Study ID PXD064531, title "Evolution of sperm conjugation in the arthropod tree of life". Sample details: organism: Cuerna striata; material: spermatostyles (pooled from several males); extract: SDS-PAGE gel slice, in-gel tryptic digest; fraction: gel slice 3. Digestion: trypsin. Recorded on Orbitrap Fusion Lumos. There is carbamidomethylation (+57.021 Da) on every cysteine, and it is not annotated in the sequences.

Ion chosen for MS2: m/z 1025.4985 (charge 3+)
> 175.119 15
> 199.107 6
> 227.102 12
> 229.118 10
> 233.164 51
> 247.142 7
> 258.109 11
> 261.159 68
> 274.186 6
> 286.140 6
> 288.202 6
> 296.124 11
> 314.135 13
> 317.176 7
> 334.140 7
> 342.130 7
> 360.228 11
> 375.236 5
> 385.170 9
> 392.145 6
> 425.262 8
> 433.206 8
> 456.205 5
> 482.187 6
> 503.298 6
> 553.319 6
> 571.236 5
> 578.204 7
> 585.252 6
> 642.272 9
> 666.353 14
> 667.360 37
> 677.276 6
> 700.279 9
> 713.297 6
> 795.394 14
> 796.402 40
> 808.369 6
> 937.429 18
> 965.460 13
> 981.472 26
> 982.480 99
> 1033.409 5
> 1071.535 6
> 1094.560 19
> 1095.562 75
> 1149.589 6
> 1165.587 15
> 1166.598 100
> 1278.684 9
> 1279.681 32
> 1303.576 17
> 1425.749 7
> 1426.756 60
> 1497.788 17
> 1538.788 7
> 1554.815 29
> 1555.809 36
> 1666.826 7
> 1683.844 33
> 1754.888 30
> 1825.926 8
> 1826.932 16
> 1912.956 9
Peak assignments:
y1: 175.119
y2: 288.202
y3: 375.236
y4: 503.298
y5: 666.353
y6: 795.394
y7: 981.472
y8: 1094.560
y9: 1165.587
y10: 1278.684
y11: 1425.749
b2: 261.159
b3: 360.228
b8: 937.429
b12-H2O: 1303.576
a2: 233.164
internal AEG: 258.109
internal VEG: 286.140
internal PES-H2O: 296.124
internal PES: 314.135
internal EGF: 334.140
internal EDP: 342.130
internal PESA: 385.170
internal FED: 392.145
internal FVEG: 433.206
internal PESAA: 456.205
internal PESAAE: 585.252
Putative IDs:
- IFVEGFEDPESAAEGAFLALWEYQSLR	secure, 99%
PTMs: none
Monoisotopic mass: 3073.4709 Da
Error: +0.9 ppm
Share of listed intensity explained: 33%
Cleavages seen: 14 of 26
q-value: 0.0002
Observed mass: 3073.474 Da
Residues whose order the peaks leave open: I1-F2, E4-D8, P9-A16